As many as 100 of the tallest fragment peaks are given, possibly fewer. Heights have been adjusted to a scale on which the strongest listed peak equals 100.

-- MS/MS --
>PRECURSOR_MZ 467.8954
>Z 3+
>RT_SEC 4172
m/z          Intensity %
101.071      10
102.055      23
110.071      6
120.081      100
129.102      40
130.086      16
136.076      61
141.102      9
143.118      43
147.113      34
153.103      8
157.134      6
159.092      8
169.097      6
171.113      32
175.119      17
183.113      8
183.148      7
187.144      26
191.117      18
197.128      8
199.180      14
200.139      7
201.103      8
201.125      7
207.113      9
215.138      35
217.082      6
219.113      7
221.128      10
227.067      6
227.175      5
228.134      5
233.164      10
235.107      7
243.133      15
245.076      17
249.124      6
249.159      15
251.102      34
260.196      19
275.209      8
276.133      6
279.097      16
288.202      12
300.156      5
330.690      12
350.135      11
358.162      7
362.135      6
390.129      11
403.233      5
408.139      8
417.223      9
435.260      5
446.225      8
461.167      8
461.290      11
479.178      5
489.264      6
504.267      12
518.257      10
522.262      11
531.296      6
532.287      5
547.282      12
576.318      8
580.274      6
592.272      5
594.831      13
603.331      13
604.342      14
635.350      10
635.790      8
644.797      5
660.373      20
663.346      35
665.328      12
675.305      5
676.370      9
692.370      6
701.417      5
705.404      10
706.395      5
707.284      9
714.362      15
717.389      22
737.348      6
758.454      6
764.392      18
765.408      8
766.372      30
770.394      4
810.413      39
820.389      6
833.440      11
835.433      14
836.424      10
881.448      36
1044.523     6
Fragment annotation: {"147.113": "y1 +K", "275.209": "y2 +K", "461.290": "y3 +W", "576.318": "y4 +D", "663.346": "y5 +S", "810.413": "y6 +F", "881.448": "y7 +A", "1044.523": "y8 +Y", "580.274": "y9++ +D", "644.797": "y10++ +E", "243.133": "b2 +IE", "358.162": "b3 +D", "592.272": "b5 +YA", "129.102": "y1-H2O", "130.086": "y1-NH3", "635.790": "y10-H2O++", "215.138": "a2", "350.135": "DYA internal", "390.129": "EDY-H2O internal", "408.139": "EDY internal", "479.178": "EDYA internal", "102.055": "imm. E", "120.081": "imm. F", "136.076": "imm. Y", "159.092": "imm. W"}
Peptide matches:
  IEDYAFSDWKK: very high, 99%
Modifications: none; Formula: C66H92N14O20; Backbone bonds with an ion: 10 of 10; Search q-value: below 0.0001; Neutral mass: 1400.664 Da; Residues whose order the peaks leave open: none

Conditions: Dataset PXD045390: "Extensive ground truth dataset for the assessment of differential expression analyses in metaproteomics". Proteins were cut into peptides with trypsin. The instrument in this experiment was Orbitrap Exploris 480; ions were fragmented by HCD.